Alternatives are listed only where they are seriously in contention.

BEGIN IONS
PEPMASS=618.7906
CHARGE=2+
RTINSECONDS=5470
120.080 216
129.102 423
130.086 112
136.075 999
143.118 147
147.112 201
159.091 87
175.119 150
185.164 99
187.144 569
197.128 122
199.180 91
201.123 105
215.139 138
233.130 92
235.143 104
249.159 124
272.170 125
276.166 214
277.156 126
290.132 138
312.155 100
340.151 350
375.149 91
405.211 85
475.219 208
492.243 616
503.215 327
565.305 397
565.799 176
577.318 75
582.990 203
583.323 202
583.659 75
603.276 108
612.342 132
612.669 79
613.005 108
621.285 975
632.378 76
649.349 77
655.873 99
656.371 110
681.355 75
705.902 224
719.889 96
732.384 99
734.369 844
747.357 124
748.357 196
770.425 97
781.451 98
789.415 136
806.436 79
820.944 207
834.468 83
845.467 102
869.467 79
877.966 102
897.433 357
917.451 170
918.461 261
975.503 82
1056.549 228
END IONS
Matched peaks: 136.075 [Y immonium], 175.119 [y1], 249.159 [YL-CO internal], 276.166 [y2], 277.156 [YL internal], 312.155 [a3], 340.151 [b3], 405.211 [y3], 475.219 [y4-NH3], 492.243 [y4], 503.215 [b4], 603.276 [y5-H2O], 621.285 [y5], 734.369 [y6], 897.433 [y7]
Suggested sequence: (pyro)-QEVYLESETR
Confidence: high, 99%
Chemical formula: C53H81N13O21 | Monoisotopic mass: 1235.5670 Da | Precursor mass error: -0.3 ppm | Share of listed intensity explained: 44% | Measured neutral mass: 1235.567 Da | Order taken from the database: Q1-V3

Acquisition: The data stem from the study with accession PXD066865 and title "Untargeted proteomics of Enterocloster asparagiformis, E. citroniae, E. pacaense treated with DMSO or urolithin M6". Recorded for this sample: material: cell lysate; treatment: vehicle (DMSO); time: 4 h. The enzyme used for digestion was trypsin. Measured on Orbitrap Fusion.